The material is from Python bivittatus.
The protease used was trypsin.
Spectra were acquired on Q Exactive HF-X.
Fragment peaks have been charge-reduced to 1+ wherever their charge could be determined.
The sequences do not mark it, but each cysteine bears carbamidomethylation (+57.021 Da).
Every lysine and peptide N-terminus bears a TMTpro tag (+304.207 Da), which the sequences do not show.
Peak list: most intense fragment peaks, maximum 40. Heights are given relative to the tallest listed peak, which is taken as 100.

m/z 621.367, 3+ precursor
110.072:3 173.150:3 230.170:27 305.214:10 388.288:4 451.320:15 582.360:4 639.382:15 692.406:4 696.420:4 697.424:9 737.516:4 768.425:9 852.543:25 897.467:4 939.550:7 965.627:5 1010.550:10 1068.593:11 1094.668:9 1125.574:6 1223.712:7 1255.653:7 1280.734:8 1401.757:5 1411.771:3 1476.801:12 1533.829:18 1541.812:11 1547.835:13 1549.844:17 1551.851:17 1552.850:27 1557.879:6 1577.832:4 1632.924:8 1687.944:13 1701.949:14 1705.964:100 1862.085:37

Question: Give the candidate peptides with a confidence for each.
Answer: KDLEEGMK
Assignment confidence: very high

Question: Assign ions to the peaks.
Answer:
305.21,tag ion
451.32,y1
582.36,y2
639.38,y3
737.52,b1
768.43,y4
852.54,b2
897.47,y5
965.63,b3
1010.55,y6
1094.67,b4
1125.57,y7
1223.71,b5
1280.73,b6
1411.77,b7
1862.09,parent

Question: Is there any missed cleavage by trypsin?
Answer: Yes: after K1 (1 in all).